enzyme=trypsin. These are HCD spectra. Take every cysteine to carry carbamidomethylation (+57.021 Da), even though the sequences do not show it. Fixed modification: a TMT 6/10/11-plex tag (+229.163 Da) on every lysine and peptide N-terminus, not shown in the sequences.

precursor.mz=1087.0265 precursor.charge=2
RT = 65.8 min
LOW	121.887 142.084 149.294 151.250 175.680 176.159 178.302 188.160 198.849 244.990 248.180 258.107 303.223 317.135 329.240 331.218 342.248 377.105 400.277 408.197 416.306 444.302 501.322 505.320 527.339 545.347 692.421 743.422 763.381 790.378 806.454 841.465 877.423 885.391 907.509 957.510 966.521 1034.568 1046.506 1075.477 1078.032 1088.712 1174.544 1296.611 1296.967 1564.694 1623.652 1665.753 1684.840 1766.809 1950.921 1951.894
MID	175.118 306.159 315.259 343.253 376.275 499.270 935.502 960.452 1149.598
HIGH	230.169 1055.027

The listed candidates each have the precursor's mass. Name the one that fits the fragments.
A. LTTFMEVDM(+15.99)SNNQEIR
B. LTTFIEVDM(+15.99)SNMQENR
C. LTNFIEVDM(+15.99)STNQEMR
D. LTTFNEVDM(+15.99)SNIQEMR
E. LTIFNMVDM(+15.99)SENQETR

D, LTTFNEVDM(+15.99)SNIQEMR. Match counts for b and y ions: 5 for A, 5 for B, 4 for C, 13 for D and 3 for E.

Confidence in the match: 99%
Assignments:
y1	175.118
y2	306.159
y6	790.378
y7	877.423
b1	343.253
b2	444.302
b3	545.347
b4	692.421
b5	806.454
b6	935.502
b7	1034.568
b8	1149.598
b9	1296.611
y8-CH4SO	960.452
y9-CH4SO	1075.477
y10-CH4SO	1174.544
y13-CH4SO	1564.694
y14-CH4SO	1665.753
b3-H2O	527.339
a1	315.259
a2	416.306
a6	907.509
prec-CH4SO²⁺	1055.027
prec-H2O²⁺	1078.032
cleaved tag	230.169